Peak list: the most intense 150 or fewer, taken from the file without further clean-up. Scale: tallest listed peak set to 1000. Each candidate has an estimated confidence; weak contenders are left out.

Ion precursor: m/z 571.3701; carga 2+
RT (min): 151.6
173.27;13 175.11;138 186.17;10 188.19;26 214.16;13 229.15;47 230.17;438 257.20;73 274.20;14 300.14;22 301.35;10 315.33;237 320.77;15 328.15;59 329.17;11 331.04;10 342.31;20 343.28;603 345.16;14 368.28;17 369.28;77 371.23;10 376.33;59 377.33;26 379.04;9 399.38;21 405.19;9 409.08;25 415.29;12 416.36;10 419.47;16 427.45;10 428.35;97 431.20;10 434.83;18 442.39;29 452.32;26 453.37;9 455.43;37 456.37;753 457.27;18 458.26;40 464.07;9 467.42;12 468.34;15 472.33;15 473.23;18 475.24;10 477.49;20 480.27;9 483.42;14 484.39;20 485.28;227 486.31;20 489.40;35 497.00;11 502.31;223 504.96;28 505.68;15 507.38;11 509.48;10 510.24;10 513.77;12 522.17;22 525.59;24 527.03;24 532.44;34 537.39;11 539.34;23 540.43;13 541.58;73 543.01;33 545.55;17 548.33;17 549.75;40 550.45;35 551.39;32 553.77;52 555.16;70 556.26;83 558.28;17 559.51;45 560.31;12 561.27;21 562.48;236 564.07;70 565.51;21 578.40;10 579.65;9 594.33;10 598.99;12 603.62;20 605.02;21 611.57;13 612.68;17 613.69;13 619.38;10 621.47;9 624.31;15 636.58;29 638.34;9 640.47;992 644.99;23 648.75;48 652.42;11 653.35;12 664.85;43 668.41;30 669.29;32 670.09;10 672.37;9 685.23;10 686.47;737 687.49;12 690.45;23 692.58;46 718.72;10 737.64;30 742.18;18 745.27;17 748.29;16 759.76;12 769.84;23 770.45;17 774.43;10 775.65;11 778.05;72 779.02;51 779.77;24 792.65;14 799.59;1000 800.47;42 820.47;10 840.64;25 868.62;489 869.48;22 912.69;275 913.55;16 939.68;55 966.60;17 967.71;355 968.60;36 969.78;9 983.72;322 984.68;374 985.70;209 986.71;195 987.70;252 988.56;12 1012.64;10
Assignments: 175.11 [y1 +R]; 502.31 [y4 +PMV]; 686.47 [y6 +LA]; 799.59 [y7 +I]; 343.28 [b1 +[+229.1629]-L]; 456.37 [b2 +I]; 640.47 [b4 +LA]; 737.64 [b5 +P]; 868.62 [b6 +M]; 967.71 [b7 +V]; 257.20 [y2-NH3]; 485.28 [y4-NH3]; 556.26 [y5-NH3]; 668.41 [y6-H2O]; 315.33 [a1]; 428.35 [a2]; 939.68 [a7]; 562.48 [parent-H2O++]; 457.27 [b2 isotope]; 486.31 [y4-NH3 isotope]; 687.49 [y6 isotope]; 800.47 [y7 isotope]; 869.48 [b6 isotope]; 968.60 [b7 isotope]
Proposed peptide: [+229.1629]-LILAPMVR (prob. 99%)
Modified residues: a TMT 6/10/11-plex tag on the N-terminus
Elemental formula: C50[13C]4H97N12[15N]O11S
Error: +0.1 ppm
Matched intensity: 58%
Taxon: Homo sapiens
Measured neutral mass: 1140.726 Da
Stretches of unproven order: L3-A4

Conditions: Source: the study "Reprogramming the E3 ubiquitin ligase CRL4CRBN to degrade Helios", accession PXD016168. The sample material stems from Homo sapiens. Sample details: run type: fraction series; strain: Jurkat; material: cells; health: T-cell acute lymphoblastic leukemia cell line; time: 4 hours; tmt channels: vehicle (DMSO) x3, ALV1 1 µM, ALV2 1 µM; fraction: 20. Proteins were digested with trypsin. MS/MS on Orbitrap Fusion Lumos, fragmentation by CID. Fragment tolerance: 0.5 m/z.